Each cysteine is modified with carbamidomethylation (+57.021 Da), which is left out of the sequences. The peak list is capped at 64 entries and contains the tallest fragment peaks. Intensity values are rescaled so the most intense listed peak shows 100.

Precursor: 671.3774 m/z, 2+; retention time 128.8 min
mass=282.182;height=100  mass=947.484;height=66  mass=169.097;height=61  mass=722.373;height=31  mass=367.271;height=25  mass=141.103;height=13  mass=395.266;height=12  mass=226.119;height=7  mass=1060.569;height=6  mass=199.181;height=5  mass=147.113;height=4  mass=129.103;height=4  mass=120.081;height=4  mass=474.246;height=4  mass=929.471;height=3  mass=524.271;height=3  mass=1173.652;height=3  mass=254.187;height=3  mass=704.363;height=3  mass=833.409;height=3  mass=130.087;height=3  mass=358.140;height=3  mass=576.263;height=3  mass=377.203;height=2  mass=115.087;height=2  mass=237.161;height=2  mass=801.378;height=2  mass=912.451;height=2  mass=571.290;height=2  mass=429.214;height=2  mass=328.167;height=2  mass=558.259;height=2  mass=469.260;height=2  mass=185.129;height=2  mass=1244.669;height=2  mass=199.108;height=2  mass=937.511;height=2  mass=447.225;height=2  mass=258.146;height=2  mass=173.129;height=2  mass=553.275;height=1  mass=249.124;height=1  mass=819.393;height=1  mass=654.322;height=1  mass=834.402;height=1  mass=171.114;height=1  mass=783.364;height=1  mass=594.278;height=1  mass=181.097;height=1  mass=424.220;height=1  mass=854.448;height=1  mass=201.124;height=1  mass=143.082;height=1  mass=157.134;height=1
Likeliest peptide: PALIPQPTFTEK (prob. 99%)
PTMs: none; Share of listed intensity explained: 90%; Order not fixed by the main ion series: P1-A2, P5-Q6, P7-T8, T10-E11
Fragment matches:
imm F	120.081
y1-H2O	129.103
y1-NH3	130.087
a2	141.103
y1	147.113
AL-CO internal	157.134
b2	169.097
PT-CO internal	171.114
PT-H2O internal	181.097
AL internal	185.129
PT internal	199.108
PQ internal	226.119
TF internal	249.124
a3	254.187
y2-H2O	258.146
b3	282.182
a4	367.271
y3	377.203
b4	395.266
PQPT internal	424.220
PTFT internal	447.225
y8²⁺	474.246
y4	524.271
PQPTF internal	571.290
PTFTE internal	576.263
y6-H2O	704.363
y6	722.373
y7-NH3	833.409
y8-H2O	929.471
y8	947.484
y9	1060.569
y10	1173.652

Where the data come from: Species sampled: Homo sapiens. The sample: method: Q Exactive, LC-MS/MS. Digested with trypsin. Dissociation method: HCD.